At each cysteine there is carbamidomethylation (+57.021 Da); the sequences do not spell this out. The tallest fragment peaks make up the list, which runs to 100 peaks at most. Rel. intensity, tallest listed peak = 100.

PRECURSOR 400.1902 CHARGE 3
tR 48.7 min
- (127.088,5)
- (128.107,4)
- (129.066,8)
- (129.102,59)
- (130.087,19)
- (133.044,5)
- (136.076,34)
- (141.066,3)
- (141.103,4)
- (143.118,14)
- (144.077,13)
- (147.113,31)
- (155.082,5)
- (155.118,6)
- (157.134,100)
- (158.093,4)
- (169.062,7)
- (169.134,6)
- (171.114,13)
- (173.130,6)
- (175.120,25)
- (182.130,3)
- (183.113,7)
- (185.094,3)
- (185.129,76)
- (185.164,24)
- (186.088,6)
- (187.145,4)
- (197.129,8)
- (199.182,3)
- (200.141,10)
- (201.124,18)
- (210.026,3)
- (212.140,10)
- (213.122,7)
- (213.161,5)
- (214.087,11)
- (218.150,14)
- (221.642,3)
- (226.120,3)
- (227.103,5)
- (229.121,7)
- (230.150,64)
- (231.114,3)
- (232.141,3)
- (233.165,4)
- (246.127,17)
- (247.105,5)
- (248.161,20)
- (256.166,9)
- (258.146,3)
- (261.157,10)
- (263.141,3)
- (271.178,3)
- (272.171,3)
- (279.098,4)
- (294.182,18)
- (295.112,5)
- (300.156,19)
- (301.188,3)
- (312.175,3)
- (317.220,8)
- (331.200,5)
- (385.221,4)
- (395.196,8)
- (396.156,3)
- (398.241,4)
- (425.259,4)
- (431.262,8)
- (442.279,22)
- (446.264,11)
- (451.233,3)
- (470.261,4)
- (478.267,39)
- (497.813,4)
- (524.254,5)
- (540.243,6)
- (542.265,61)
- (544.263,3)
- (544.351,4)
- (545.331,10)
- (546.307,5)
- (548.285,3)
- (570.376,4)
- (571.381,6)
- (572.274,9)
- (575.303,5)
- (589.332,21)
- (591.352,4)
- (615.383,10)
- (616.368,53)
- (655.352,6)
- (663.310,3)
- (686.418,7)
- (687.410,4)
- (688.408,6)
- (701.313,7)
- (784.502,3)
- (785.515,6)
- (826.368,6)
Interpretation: VCIYDYHTK
Posterior probability: 0.95
Other contenders: none
Elemental formula: C54H79N13O16S; Mass error: -0.1 ppm; Intensity explained: 21%; Backbone bonds with an ion: 6 of 8; Source protein: Sedoheptulokinase (101739194, A0A8R2AKZ8); Observed mass: 1197.549 Da
Peak annotations:
y1-H2O	129.102
y1-NH3	130.087
C(cam) immonium	133.044
Y immonium	136.076
y1	147.113
y2-H2O	230.150
y2	248.161
y3	385.221
y4	548.285
y5	663.310
y6	826.368
Apparently also in the isolation window: AIAVEVAK [z=2] - b2 185.129, y2 218.150, b3 256.166, y3 317.220, y4 446.264, y5 545.331, y6 616.368

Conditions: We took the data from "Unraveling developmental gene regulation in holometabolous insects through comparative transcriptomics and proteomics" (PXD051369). Organism of origin: Bombyx mori. Sample details: material: whole animal; time: egg, freshly laid (white); stage: egg. The peptides come from proteins digested with trypsin. MS2 spectra: HCD, acquired on Orbitrap Exploris 480.